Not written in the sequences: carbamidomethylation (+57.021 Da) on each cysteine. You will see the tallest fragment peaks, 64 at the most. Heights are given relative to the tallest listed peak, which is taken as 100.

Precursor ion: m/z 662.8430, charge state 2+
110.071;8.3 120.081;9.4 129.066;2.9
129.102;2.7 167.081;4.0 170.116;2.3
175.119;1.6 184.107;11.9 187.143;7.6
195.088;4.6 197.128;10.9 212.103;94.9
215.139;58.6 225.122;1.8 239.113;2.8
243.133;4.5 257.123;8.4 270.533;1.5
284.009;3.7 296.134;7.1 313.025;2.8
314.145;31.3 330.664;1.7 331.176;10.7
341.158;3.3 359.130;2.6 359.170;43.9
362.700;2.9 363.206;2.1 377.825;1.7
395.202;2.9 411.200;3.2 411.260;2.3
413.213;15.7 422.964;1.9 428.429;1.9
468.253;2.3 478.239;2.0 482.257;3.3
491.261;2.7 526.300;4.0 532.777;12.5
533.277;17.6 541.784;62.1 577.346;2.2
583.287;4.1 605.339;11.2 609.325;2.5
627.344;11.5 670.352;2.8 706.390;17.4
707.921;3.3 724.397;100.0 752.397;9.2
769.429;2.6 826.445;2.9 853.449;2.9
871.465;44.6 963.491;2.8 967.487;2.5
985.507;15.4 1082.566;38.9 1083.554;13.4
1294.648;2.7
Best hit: EIPNFPTLVGHT [probable]
Chemical formula: C61H93N15O18
Backbone bonds with an ion: 9 of 11
Taxon: Homo sapiens
Observed mass: 1323.671 Da
Order not fixed by the main ion series: E1-I2, H11-T12
Labelled peaks:
  110.07 immonium H
  120.08 immonium F
  184.11 internal PN-CO
  195.09 internal GH
  212.10 internal PN
  215.14 a2
  225.12 b2-H2O
  239.11 y2-H2O
  243.13 b2
  257.12 y2
  296.13 y3-H2O
  314.15 y3
  359.17 internal PNF
  362.70 y7^2
  395.20 y4-H2O
  411.26 internal PTLV
  413.21 y4
  526.30 y5
  532.78 y10-H2O^2
  541.78 y10^2
  583.29 b5-H2O
  605.34 internal PTLVGH
  627.34 y6
  670.35 internal PNFPTL
  706.39 y7-H2O
  724.40 y7
  853.45 y8-H2O
  871.47 y8
  967.49 y9-H2O
  985.51 y9
  1082.57 y10

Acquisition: The sample material stems from Homo sapiens. Fragmentation was done with HCD.